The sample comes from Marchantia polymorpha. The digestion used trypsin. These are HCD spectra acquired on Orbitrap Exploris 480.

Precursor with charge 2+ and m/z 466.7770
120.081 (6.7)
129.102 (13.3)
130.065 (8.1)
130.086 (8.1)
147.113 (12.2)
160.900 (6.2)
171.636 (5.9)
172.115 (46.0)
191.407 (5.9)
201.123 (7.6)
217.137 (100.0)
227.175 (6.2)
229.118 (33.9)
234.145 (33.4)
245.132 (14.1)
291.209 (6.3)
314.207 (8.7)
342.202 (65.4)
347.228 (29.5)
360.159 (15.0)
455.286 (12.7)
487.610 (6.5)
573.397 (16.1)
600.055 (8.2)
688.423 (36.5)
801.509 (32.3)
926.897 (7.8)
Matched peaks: {"129.102": "y1-H2O", "130.086": "y1-NH3", "147.113": "y1", "201.123": "internal IS", "217.137": "a2", "227.175": "internal LL", "229.118": "internal LD", "234.145": "y2", "245.132": "b2", "314.207": "internal LIS", "342.202": "internal LDL", "347.228": "y3", "360.159": "b3", "455.286": "internal LDLL", "573.397": "y5", "688.423": "y6", "801.509": "y7"}
Proposed peptides: {"MLDLLISK": 0.99}
Theoretical neutral mass: 931.5412 Da
Precursor error: -1.9 ppm
Intensity explained: 81%
Bond coverage: 6 of 7
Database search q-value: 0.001
Observed mass: 931.539 Da